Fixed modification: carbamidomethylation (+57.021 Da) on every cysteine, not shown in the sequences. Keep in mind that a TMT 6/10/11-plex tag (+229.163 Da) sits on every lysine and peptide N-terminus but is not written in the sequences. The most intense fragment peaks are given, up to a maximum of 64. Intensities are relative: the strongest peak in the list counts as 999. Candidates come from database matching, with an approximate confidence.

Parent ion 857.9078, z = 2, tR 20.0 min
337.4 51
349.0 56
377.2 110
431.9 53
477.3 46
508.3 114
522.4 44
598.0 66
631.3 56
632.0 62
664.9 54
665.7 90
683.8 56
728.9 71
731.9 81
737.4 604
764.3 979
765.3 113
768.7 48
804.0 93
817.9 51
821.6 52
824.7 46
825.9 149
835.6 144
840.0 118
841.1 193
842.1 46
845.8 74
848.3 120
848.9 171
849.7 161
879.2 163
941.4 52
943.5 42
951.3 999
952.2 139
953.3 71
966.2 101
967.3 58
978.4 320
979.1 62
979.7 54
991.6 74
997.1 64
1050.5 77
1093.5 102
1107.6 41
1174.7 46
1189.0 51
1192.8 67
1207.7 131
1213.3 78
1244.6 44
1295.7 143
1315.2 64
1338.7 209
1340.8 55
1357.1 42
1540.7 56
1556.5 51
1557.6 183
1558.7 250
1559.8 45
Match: FMNDVDVSGTMNR
Reliability: near certain
Alternatives: none in contention
Modifications: only the fixed ones | Chemical formula: C68[13C]4H116N19[15N]O24S2 | Precursor error: -0.4 ppm | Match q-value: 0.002 | Precursor neutral mass: 1713.801 Da | Specificity: one end was not made by the enzyme
Ion assignments:
337.4 51 "n/a"
349.0 56 "n/a"
377.2 110 "b(1)"
431.9 53 "n/a"
477.3 46 "n/a"
508.3 114 "b(2)"
522.4 44 "n/a"
598.0 66 "n/a"
631.3 56 "n/a"
632.0 62 "n/a"
664.9 54 "n/a"
665.7 90 "n/a"
683.8 56 "n/a"
728.9 71 "n/a"
731.9 81 "n/a"
737.4 604 "b(4)"
764.3 979 "y(7)"
765.3 113 "y(7) iso1"
768.7 48 "n/a"
804.0 93 "n/a"
817.9 51 "n/a"
821.6 52 "n/a"
824.7 46 "n/a"
825.9 149 "n/a"
835.6 144 "n/a"
840.0 118 "n/a"
841.1 193 "n/a"
842.1 46 "n/a"
845.8 74 "n/a"
848.3 120 "n/a"
848.9 171 "parent-H2O 2+"
849.7 161 "n/a"
879.2 163 "y(8)"
941.4 52 "n/a"
943.5 42 "n/a"
951.3 999 "b(6)"
952.2 139 "b(6) iso1"
953.3 71 "n/a"
966.2 101 "n/a"
967.3 58 "n/a"
978.4 320 "y(9)"
979.1 62 "n/a"
979.7 54 "n/a"
991.6 74 "n/a"
997.1 64 "n/a"
1050.5 77 "b(7)"
1093.5 102 "y(10)"
1107.6 41 "n/a"
1174.7 46 "n/a"
1189.0 51 "n/a"
1192.8 67 "n/a"
1207.7 131 "y(11)"
1213.3 78 "n/a"
1244.6 44 "n/a"
1295.7 143 "b(10)"
1315.2 64 "n/a"
1338.7 209 "y(12)"
1340.8 55 "n/a"
1357.1 42 "n/a"
1540.7 56 "b(12)"
1556.5 51 "n/a"
1557.6 183 "n/a"
1558.7 250 "n/a"
1559.8 45 "n/a"

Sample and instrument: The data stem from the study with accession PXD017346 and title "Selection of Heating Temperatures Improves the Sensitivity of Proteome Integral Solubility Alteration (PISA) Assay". Sampled organism(s): Homo sapiens. Sample conditions: material: cell line lysate. Proteolysis was carried out with trypsin. Spectra were acquired by CID fragmentation; the instrument was Orbitrap Fusion. Fragments were measured at unit resolution, so match them within 0.5 m/z.